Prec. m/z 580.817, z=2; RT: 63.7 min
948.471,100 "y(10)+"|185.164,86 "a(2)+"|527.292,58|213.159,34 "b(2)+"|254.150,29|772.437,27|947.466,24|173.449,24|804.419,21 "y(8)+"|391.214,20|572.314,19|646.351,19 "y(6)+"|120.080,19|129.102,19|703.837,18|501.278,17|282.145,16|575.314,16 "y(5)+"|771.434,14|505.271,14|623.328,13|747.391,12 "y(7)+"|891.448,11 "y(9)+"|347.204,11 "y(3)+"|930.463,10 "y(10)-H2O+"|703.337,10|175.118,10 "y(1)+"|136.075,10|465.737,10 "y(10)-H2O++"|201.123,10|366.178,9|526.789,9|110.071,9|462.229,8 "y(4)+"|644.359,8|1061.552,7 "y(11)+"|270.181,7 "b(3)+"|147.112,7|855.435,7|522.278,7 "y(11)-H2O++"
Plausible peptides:
  VLGSGTALDTAR [almost certain, 99%]
Formula: C48H85N15O18
Calculated mass: 1159.6197 Da
Backbone bonds with an ion: 10 of 11
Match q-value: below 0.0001
Order not shown by the fragments: T10-A11

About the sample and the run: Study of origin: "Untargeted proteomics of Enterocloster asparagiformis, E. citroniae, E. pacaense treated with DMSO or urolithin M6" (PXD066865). Study of urolithin metabolism by gut Enterocloster species. Cultures of E. asparagiformis, E. citroniae and E. pacaense were treated with urolithin M6 or DMSO vehicle, and untargeted proteomics was used to find proteins induced by the urolithin, leading to a 10-hydroxy urolithin dehydroxylase operon (uxd). Sample details: material: cell lysate; treatment: vehicle (DMSO); time: 4 h. Digest: trypsin. Instrument: Orbitrap Fusion.